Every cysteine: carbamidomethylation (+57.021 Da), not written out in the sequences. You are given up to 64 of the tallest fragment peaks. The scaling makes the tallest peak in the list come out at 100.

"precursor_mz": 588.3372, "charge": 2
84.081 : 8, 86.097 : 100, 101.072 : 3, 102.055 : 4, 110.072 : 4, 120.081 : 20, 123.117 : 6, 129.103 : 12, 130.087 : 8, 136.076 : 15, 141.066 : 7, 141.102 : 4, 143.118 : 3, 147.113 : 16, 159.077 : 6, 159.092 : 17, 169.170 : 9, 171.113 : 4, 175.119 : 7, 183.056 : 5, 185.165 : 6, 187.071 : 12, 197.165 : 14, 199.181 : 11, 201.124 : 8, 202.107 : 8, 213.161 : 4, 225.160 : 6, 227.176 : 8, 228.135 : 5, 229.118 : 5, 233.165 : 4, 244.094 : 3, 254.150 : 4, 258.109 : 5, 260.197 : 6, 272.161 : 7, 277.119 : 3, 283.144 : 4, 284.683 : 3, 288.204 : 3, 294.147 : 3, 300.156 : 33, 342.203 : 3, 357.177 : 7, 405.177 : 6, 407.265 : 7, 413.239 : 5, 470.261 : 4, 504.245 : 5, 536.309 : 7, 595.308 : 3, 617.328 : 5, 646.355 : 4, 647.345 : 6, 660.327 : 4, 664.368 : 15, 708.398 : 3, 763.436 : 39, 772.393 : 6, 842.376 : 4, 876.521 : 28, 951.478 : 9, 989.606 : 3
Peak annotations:
147.113	y1+
260.197	y2+
407.265	y3+
536.309	y4+
664.368	y5+
763.436	y6+
876.521	y7+
989.606	y8+
187.071	b2+
300.156	b3+
413.239	b4+
129.103	y1-H2O+
130.087	y1-NH3+
646.355	y5-H2O+
647.345	y5-NH3+
159.077	a2+
272.161	a3+
185.165	int(LV-CO)
199.181	int(IL-CO)
201.124	int(DI-CO)
213.161	int(LV)
227.176	int(IL)
228.135	int(VQ)
229.118	int(DI)
258.109	int(QE)
277.119	int(EF)
342.203	int(DIL)
357.177	int(VQE)
405.177	int(QEF)
470.261	int(LVQE)
504.245	int(VQEF)
84.081	imm K-NH3
86.097	imm L/I
101.072	imm Q
102.055	imm E
120.081	imm F
Proposed peptide: ADILVQEFIK (very high)
Modified residues: none
Calculated mass: 1174.6598 Da
Mass error: +0.1 ppm
Intensity explained: 72%
Backbone bonds with an ion: 8 of 9
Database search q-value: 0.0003

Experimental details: Digested with trypsin. Instrument: Q Exactive HF-X, HCD.